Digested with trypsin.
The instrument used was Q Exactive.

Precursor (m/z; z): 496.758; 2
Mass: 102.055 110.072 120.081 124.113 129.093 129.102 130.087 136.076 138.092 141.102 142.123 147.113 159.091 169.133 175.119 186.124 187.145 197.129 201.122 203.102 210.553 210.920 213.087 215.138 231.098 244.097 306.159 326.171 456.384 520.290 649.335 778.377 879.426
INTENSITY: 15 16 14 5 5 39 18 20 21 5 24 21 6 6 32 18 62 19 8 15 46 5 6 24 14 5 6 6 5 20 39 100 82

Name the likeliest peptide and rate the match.
- ITEETLMR: 0.99

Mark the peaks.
[(778.38, "y6"), (879.43, "y7"), (187.15, "a2"), (649.34, "y5"), (175.12, "y1"), (215.14, "b2"), (520.29, "y4"), (197.13, "b2-H2O"), (203.10, "TE-CO internal"), (102.06, "immonium E"), (231.10, "TE internal"), (306.16, "y2"), (213.09, "TE-H2O internal"), (326.17, "b3-H2O")]

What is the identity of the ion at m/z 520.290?
The annotation at m/z 520.290 is y4, which stands for the last 4 residues (TLMR), charge 1+.

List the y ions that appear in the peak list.
y1, y2, y4, y5, y6 and y7.